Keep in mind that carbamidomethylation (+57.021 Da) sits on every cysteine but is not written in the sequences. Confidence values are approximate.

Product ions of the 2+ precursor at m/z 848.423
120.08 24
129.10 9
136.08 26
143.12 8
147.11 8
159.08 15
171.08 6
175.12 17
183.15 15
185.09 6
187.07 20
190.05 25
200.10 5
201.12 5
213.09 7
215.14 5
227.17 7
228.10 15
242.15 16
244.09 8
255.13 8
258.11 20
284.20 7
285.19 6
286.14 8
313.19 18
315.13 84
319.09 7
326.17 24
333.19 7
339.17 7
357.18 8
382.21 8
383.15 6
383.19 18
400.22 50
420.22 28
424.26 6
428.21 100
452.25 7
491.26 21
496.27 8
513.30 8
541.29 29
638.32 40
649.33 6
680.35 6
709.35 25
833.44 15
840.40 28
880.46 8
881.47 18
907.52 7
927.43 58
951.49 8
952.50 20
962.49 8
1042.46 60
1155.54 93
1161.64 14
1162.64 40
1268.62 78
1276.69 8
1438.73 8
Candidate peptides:
* DAAGLILDSMAFASTGR (confidence 99%)
PTMs: none
Molecular formula: C72H118N20O25S
Calculated monoisotopic mass: 1694.8298 Da
Matched intensity: 67%
Bonds covered: 14 of 16
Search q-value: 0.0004
Protein match: Aminopeptidase (TRIADDRAFT_63531, B3RHX6)
Location: 692-708
Measured neutral mass: 1694.831 Da
Order taken from the database: D1-A2, T15-G16
Fragment annotation:
428.21,b5
1155.54,y11
315.13,b4
1268.62,y12
1042.46,y10
927.43,y9
400.22,a5
638.32,y6
541.29,b6
420.22,y4
840.40,y8
709.35,y7
120.08,immonium F
491.26,y5
258.11,b3
187.07,b2
313.19,int AAGL
175.12,y1
242.15,int AGL
159.08,a2
1438.73,y14
513.30,a6
227.17,int LI
284.20,int GLI
333.19,y3
200.10,int AAG

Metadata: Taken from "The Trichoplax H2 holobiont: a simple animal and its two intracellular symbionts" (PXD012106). Sample: Trichoplax sp. H2. Sample conditions: material: whole animals. Protease for the digest: trypsin. The peptide ions were fragmented by HCD; the mass spectrometer was Q Exactive.